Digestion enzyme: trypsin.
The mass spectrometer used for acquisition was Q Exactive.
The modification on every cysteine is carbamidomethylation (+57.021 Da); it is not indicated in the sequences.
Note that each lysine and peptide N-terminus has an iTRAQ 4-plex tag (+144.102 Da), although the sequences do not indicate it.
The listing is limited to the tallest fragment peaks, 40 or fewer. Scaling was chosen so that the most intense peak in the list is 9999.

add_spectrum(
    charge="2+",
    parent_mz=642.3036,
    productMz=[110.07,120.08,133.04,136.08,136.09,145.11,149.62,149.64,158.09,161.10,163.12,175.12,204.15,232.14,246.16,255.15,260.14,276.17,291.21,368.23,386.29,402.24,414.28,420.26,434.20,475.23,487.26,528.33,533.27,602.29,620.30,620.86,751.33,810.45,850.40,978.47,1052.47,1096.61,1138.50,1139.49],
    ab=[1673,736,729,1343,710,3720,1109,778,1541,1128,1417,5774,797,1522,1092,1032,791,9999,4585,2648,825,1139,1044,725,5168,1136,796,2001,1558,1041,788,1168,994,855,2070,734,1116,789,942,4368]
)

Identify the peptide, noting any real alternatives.
SSDVSWSDTR
Chance of being right: 99%
Close rivals: -

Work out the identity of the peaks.
175.12 y1, 276.17 y2, 751.33 y6, 850.40 y7, 1052.47 y9, 232.14 b1, 434.20 b3, 533.27 b4, 620.30 b5, 158.09 y1-NH3, 602.29 b5-H2O, 204.15 a1, 145.11 whole tag

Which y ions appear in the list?
y1, y2, y6, y7 and y9.